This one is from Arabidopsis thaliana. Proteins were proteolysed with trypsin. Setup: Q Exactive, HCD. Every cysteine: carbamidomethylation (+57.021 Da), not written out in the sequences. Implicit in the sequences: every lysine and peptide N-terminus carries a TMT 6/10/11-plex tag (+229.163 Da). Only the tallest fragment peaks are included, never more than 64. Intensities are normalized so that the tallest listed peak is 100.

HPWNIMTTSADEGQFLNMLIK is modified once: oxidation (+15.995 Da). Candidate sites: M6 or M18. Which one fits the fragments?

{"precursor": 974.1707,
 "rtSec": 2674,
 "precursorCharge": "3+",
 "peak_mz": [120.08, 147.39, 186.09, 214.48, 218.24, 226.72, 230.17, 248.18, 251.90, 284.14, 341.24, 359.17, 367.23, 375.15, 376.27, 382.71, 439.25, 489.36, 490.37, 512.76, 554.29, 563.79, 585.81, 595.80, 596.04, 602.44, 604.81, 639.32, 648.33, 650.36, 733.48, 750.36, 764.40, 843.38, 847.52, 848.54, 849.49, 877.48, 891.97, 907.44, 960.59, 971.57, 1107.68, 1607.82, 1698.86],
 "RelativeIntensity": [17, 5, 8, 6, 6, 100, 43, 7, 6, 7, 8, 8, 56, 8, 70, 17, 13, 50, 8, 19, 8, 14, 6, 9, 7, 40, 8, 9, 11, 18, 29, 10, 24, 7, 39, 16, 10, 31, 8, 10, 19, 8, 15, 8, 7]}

The location is M6: HPWNIM(+15.99)TTSADEGQFLNMLIK. Supporting ion data: y4 at 733.48, y5 at 847.52 and y6 at 960.59. Fit: M6, not M18.

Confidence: near certain
Labelled peaks:
F immonium	120.08
internal GQ	186.09
intact tag	230.17
internal PW	284.14
internal LNM	359.17
b1	367.23
internal TSAD	375.15
y1	376.27
b4++	382.71
b5++	439.25
y2	489.36
y2 M+1	490.37
b6++	512.76
b7-H2O++	554.29
y3	602.44
b8-H2O++	604.81
b9-H2O++	648.33
b3	650.36
y4	733.48
b11++	750.36
b4	764.40
b13++	843.38
y5	847.52
a5	849.49
b5	877.48
y6	960.59
y7	1107.68